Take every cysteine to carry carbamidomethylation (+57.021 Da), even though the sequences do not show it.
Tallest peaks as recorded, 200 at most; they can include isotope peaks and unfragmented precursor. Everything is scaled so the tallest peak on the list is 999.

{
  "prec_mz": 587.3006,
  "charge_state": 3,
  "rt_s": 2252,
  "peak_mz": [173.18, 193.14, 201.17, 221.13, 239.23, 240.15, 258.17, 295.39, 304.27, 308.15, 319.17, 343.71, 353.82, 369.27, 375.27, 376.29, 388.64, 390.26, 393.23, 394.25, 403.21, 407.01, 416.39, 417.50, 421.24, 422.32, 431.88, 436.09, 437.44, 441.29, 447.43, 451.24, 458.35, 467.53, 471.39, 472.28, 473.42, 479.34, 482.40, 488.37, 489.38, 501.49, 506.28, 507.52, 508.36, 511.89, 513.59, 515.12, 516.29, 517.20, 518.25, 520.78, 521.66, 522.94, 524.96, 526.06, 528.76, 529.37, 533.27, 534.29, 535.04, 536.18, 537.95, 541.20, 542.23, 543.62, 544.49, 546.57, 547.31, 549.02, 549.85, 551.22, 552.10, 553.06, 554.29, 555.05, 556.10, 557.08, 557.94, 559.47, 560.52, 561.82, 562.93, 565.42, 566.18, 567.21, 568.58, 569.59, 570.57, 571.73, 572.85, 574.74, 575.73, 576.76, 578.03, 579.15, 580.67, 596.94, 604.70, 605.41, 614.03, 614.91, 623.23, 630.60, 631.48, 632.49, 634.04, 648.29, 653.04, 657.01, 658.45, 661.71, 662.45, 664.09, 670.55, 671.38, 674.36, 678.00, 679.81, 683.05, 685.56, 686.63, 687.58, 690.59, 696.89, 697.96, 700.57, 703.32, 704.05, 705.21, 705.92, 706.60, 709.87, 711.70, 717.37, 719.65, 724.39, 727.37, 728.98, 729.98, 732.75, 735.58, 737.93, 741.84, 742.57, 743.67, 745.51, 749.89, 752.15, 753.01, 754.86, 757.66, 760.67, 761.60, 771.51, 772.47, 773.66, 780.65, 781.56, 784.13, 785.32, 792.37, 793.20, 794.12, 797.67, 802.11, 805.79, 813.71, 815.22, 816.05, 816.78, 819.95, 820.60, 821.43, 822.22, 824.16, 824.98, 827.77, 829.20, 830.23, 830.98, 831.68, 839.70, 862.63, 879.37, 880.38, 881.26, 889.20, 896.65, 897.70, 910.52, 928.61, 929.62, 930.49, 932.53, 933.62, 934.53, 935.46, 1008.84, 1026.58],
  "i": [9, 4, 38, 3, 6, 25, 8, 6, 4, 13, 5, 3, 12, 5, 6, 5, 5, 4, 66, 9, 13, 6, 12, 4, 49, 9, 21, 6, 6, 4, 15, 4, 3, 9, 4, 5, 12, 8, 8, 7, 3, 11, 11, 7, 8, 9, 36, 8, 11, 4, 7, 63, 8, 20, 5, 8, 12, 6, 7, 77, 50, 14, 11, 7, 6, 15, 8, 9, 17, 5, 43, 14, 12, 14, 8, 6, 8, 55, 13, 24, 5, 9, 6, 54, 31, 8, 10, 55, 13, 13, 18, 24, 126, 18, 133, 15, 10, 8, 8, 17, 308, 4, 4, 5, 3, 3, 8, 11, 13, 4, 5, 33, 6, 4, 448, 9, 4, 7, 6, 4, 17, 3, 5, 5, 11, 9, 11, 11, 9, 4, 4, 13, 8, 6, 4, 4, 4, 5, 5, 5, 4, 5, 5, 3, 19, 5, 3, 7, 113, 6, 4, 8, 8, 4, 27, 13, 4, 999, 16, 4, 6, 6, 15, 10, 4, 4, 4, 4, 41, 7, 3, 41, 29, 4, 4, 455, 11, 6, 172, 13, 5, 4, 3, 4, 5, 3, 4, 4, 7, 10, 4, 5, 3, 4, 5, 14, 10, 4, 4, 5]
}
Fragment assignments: 431.88 y(8)(2+), 513.59 y(9)(2+), 557.08 y(10)(2+), 614.03 y(11)(2+), 670.55 y(12)(2+), 752.15 y(13)(2+), 780.65 y(14)(2+), 520.78 y(14)(3+), 824.16 y(15)(2+), 549.85 y(15)(3+), 201.17 b(2), 421.24 b(4), 534.29 b(5), 771.51 y(14)-18(2+), 240.15 b(3)-18, 393.23 a(4), 422.32 b(4) iso1
Suggested sequence: LSGYINSYGVHSIHGR
Estimated probability: 99%
Modified residues: none
Precursor error: -0.1 ppm
Matched intensity: 58%
Bond coverage: 8 of 15
Source protein: Pyruvate ferredoxin oxidoreductase, beta subunit (porB, A0A0H3KCH0)
Residues the ladder does not order: G9-R16

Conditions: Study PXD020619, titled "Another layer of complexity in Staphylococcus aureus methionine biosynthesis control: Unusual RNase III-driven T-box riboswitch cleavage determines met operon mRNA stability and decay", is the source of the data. The sample was taken from Staphylococcus aureus subsp. aureus str. Newman. Experimental condition: strain: Newman; material: cells; medium: chemically defined medium without methionine; treatment: methionine addition after methionine deprivation; dose: 10 mM methionine; time: 60 min after methionine addition; method: Orbitrap Elite, label-free. The proteins were cleaved with trypsin. Frag. method: CID. MS2 resolution: low (0.5 m/z tolerance).